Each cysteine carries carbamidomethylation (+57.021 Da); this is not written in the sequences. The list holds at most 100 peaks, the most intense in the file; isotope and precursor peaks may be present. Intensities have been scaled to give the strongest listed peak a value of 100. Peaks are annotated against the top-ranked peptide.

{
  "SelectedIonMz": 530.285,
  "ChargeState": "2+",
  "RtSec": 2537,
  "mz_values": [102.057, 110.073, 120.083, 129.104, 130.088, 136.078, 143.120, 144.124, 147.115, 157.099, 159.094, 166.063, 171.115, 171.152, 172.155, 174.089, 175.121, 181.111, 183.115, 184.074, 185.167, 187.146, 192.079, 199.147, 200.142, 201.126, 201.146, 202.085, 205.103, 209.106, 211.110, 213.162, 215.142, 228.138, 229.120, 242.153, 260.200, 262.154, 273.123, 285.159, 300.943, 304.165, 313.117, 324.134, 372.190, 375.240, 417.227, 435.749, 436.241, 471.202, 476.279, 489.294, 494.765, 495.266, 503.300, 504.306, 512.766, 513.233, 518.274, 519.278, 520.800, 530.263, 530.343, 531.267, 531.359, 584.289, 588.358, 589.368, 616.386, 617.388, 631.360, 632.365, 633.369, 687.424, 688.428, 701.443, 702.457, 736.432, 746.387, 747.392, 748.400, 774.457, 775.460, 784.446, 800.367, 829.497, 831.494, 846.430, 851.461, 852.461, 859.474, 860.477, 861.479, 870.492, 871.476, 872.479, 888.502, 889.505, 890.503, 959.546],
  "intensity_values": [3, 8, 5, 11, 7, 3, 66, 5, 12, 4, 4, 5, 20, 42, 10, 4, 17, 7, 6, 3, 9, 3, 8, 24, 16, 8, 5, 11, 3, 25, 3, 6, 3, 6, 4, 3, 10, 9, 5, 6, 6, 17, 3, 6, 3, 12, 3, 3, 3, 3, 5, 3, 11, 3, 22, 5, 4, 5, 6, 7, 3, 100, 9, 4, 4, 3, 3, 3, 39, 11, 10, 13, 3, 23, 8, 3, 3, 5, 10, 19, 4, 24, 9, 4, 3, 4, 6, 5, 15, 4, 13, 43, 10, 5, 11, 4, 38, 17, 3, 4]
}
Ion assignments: 147.115 (y1), 260.200 (y2), 476.279 (y4), 589.368 (y5), 736.432 (y6), 851.461 (y7), 494.765 (y8(2+)), 209.106 (b2), 324.134 (b3), 471.202 (b4), 584.289 (b5), 800.367 (b7), 129.104 (y1-18), 130.088 (y1-17), 417.227 (y7-18(2+)), 181.111 (a2), 102.057 (imm(E)), 110.073 (imm(H)), 120.083 (imm(F)), 495.266 (y8(2+) M+1), 852.461 (y7 M+1)
Best candidate: AHDFISELK - very strong
Intensity explained: 15%
Backbone bonds with an ion: 7 of 8
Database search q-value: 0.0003
Observed mass: 1058.555 Da
Stretches of unproven order: S6-E7
Probable second peptide in the scan: GINSALQLSR [z=2] - 171.115 (b2), 175.121 (y1), 262.154 (y2), 285.159 (b3), 372.190 (b4), 375.240 (y3), 503.300 (y4), 616.386 (y5), 687.424 (y6), 774.457 (y7), 888.502 (y8)

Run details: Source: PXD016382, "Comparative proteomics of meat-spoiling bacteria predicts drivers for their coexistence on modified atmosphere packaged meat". Sample details: material: bacterial cells; medium: meat simulation medium; time: exponential growth phase. Cleaved with trypsin. Precursors were fragmented using HCD; instrument: Q Exactive HF-X.